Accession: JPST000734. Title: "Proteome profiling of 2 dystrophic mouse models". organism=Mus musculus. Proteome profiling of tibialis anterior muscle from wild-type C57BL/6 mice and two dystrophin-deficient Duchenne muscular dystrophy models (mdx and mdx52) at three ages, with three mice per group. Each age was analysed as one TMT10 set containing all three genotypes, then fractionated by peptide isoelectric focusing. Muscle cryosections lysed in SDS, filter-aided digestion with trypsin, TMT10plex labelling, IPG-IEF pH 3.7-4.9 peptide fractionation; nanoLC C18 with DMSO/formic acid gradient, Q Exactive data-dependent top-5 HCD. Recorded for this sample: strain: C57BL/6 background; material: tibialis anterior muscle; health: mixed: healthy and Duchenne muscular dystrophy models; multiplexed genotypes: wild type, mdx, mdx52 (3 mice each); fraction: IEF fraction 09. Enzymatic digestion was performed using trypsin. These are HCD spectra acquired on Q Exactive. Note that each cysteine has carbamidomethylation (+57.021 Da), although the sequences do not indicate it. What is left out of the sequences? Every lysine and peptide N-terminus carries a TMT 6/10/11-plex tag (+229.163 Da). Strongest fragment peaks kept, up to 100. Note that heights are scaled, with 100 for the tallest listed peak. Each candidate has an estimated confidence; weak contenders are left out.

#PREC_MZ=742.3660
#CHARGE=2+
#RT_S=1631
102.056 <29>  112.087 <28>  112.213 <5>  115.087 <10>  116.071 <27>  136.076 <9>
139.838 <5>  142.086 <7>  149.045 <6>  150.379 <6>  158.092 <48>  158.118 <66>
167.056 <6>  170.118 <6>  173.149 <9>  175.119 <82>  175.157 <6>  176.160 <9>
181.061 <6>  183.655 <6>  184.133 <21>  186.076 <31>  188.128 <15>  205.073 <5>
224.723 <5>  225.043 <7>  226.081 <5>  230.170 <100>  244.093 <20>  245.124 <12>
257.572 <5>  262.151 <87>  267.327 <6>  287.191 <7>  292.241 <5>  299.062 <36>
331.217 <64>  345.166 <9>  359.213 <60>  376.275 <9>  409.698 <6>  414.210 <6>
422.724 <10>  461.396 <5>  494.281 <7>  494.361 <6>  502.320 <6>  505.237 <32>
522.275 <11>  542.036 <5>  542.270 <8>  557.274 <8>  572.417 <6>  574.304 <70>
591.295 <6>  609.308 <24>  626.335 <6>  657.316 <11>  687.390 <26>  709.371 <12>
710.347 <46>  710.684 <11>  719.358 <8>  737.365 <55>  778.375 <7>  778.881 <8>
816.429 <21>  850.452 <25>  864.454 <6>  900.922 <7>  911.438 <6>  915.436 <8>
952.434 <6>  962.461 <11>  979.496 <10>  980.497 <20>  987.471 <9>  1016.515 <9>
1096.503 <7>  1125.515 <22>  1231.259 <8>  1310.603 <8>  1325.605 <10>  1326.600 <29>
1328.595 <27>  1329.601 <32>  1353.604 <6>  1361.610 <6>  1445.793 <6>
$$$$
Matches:
1) EYSQLENESR: very high, 99%
Modified residues: only the fixed ones
Error: +1.4 ppm
From protein: Isoform 3 of Titin (Ttn, A2ASS6-3)
Location: 4211-4220
Organism: Mus musculus
What each peak is: 230.17 is whole tag, 262.15 is y2+, 175.12 is y1+, 331.22 is a1+, 359.21 is b1+, 737.37 is b4+, 158.09 is y1-NH3+, 505.24 is y4+, 102.06 is imm. E, 112.09 is imm. R-NH3, 850.45 is b5+, 609.31 is b3+, 1125.52 is y9+, 709.37 is a4+, 245.12 is y2-NH3+, 522.28 is b2+, 962.46 is y8+, 979.50 is b6+, 136.08 is imm. Y, 719.36 is b4-H2O+, 494.28 is a2+, 591.30 is b3-H2O+